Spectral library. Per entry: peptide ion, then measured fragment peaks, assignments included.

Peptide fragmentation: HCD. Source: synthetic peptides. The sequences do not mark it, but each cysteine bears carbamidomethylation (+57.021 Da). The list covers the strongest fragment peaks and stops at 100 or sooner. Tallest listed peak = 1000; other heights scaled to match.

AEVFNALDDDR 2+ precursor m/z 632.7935
120.081 (26) [immonium F] 136.076 (93) 155.081 (15) 173.092 (177) [a2] 175.119 (47) [y1] 201.087 (874) [b2]
207.113 (149) 219.149 (53) [int VF-CO] 229.118 (14) [int EV] 235.108 (161) 247.144 (79) [int VF] 249.160 (37)
255.134 (27) 262.118 (19) [int FN] 272.160 (66) [a3] 277.154 (40) 290.146 (115) [y2] 300.155 (742) [b3]
333.152 (15) 348.155 (11) 353.148 (31) 361.187 (51) [int VFN] 390.196 (29) 398.171 (216)
402.202 (23) 404.180 (15) 405.172 (103) [y3] 409.684 (18) [y7^2+] 414.202 (16) 419.229 (113) [a4]
432.223 (38) [int VFNA] 439.253 (10) 447.224 (192) [b4] 462.198 (11) 468.209 (10) 474.213 (11) [y8-H2O^2+]
474.709 (15) [y8-NH3^2+] 477.230 (56) 483.212 (116) 483.720 (42) 484.263 (10) 485.230 (23)
501.211 (12) 511.255 (134) 515.267 (95) 516.253 (46) 520.200 (465) [y4] 523.750 (13) [y9-H2O^2+]
524.241 (69) [y9-NH3^2+] 532.753 (598) [y9^2+] 533.248 (195) 533.811 (20) 543.258 (24) [b5-H2O] 544.239 (155) [b5-NH3]
545.312 (15) 550.746 (11) 561.266 (130) [b5] 587.282 (35) 588.275 (13) [y10-H2O^2+] 596.348 (14)
596.798 (11) 597.273 (73) [y10^2+] 604.311 (30) 610.283 (37) 614.290 (11) [b6-H2O] 614.785 (46)
615.276 (274) [b6-NH3] 623.310 (23) 623.790 (195) [precursor-H2O^2+] 624.273 (193) 624.784 (69) 625.342 (20)
640.293 (211) 674.333 (12) 700.368 (13) 704.321 (486) [y6] 717.393 (13) [a7] 728.363 (74) [b7-NH3]
745.389 (63) [b7] 753.378 (296) 787.408 (13) 800.354 (11) [y7-H2O] 801.338 (22) [y7-NH3] 818.364 (819) [y7]
860.404 (21) 866.461 (187) 948.403 (44) [y8-NH3] 965.432 (1000) [y8] 975.440 (24) [b9] 976.398 (23)
1029.526 (165) 1047.479 (19) [y9-NH3] 1064.501 (410) [y9] 1204.516 (15)
Match probability: 99%

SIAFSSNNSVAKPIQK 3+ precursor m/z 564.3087
120.081 (12) [immonium F] 147.113 (12) [y1] 173.128 (466) [a2] 191.118 (19) [int AF-CO] 201.123 (271) [b2] 219.113 (18) [int AF]
227.139 (11) 272.160 (154) [b3] 391.234 (18) [a4] 419.228 (17) [b4] 473.925 (14) [y13^3+] 485.308 (41) [y4]
491.600 (17) 497.603 (11) [y14^3+] 549.817 (17) [y10^2+] 558.306 (12) [precursor-H2O^3+] 593.333 (91) [y11^2+] 613.405 (11) [y5]
623.322 (11) 628.339 (15) [y12-NH3^2+] 636.849 (373) [y12^2+] 684.440 (22) [y6] 701.376 (11) [y13-H2O^2+] 701.872 (25) [y13-NH3^2+]
710.383 (450) [y13^2+] 736.896 (29) [y14-H2O^2+] 737.392 (57) [y14-NH3^2+] 745.901 (1000) [y14^2+] 783.508 (13) [y7] 870.540 (11) [y8]
Match probability: 99%

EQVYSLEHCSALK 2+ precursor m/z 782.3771
129.102 (11) [y1-H2O] 147.113 (32) [y1] 240.098 (32) [b2-H2O] 258.108 (73) [b2] 260.196 (14) [y2] 311.171 (17)
339.166 (48) [b3-H2O] 357.176 (63) [b3] 418.264 (12) [y4] 520.241 (21) [b4] 578.298 (27) [y5] 604.291 (36) [y10^2+]
653.826 (103) [y11^2+] 709.332 (15) [b12^2+] 715.356 (55) [y6] 717.857 (29) [y12^2+] 720.356 (12) [b6] 764.362 (23)
764.860 (44) 773.372 (1000) [precursor-H2O^2+] 844.399 (54) [y7] 957.482 (40) [y8] 986.452 (10) [b8] 1044.510 (102) [y9]
1207.576 (121) [y10] 1304.547 (12) [b11] 1306.647 (59) [y11] 1307.676 (11) 1417.637 (39) [b12]
Match probability: 99%